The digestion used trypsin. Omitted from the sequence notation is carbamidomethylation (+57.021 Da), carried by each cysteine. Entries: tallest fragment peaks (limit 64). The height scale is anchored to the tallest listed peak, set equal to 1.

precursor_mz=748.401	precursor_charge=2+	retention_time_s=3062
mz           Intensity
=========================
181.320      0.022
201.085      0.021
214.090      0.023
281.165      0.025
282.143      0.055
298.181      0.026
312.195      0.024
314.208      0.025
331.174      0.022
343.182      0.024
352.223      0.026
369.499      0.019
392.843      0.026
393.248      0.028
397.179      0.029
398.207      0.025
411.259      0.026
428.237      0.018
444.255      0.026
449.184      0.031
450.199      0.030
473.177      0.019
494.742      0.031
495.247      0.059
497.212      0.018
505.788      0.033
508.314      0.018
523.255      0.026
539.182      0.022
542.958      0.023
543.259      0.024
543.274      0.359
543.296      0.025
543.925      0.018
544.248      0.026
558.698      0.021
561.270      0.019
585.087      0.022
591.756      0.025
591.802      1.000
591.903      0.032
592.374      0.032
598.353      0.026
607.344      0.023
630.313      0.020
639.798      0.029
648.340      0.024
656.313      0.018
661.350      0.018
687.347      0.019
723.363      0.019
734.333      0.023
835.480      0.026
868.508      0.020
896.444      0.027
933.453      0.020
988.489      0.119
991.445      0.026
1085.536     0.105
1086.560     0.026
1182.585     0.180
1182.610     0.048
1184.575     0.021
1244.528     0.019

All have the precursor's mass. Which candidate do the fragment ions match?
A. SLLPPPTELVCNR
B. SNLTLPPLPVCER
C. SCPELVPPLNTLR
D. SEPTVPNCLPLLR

A, that is, SLLPPPTELVCNR.

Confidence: high, 99%
Identified fragments: 449.184 = y3+; 661.350 = y5+; 988.489 = y8+; 494.742 = y8++; 1085.536 = y9+; 543.274 = y9++; 1182.585 = y10+; 591.802 = y10++; 648.340 = y11++; 314.208 = b3+; 411.259 = b4+; 508.314 = b5+; 393.248 = b4-H2O+